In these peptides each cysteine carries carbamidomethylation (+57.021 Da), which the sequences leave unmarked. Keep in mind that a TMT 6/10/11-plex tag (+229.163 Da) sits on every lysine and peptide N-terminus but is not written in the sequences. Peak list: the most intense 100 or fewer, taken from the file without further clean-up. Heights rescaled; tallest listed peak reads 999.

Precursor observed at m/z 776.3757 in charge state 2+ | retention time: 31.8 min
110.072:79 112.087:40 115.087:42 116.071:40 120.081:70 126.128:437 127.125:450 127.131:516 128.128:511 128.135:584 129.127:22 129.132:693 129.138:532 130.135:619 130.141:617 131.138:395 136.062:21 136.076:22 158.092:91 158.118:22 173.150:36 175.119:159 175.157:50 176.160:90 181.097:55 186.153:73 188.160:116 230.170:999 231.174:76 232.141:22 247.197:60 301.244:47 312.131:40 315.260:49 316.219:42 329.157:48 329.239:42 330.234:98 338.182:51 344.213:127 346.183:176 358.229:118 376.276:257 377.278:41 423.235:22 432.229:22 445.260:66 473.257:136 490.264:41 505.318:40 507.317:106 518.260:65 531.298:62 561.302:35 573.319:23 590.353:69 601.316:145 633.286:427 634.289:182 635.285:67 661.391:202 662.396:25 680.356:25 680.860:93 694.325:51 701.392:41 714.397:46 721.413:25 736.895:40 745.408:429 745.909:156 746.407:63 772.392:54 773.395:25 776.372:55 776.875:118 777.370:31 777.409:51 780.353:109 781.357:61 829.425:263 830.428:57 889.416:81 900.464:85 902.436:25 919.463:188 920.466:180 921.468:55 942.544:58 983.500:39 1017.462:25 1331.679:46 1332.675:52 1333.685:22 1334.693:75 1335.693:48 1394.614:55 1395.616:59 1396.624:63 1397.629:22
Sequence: QCDFPTVENGR
Match confidence: 99%
PTMs: only the fixed ones
Precursor mass error: +1.2 ppm
Intensity explained: 66%
Bond coverage: 7 of 10
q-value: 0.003
Residues whose order the peaks leave open: P5-E8
Annotated peaks:
intact tag: 230.17
tag reporter: 129.13
tag reporter: 130.14
tag reporter: 130.14
tag reporter: 128.14
tag reporter: 129.14
tag reporter: 127.13
tag reporter: 128.13
tag reporter: 127.13
tag reporter: 126.13
b3: 633.29
tag reporter: 131.14
y8: 919.46
b3 M+1: 634.29
y8 M+1: 920.47
y3: 346.18
y1: 175.12
b1: 358.23
b4: 780.35
a1: 330.23
y1-NH3: 158.09
intact tag M+1: 231.17
immonium F: 120.08
b2: 518.26
b4 M+1: 781.36
y8 M+2: 921.47
parent 2+: 776.37
y7: 772.39
y3-NH3: 329.16
a2: 490.26
immonium R-NH3: 112.09
y7 M+1: 773.40
y9-NH3: 1017.46
y8-NH3: 902.44
y2: 232.14
tag reporter: 129.13

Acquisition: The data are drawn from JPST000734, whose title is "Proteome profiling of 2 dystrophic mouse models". The material is from Mus musculus. Sample details: strain: C57BL/6 background; material: tibialis anterior muscle; health: mixed: healthy and Duchenne muscular dystrophy models; time: 80 weeks of age; multiplexed genotypes: wild type, mdx, mdx52 (3 mice each); fraction: IEF fraction 35. The sample was digested using trypsin. The fragmentation method was HCD, and the measurements were made on Q Exactive.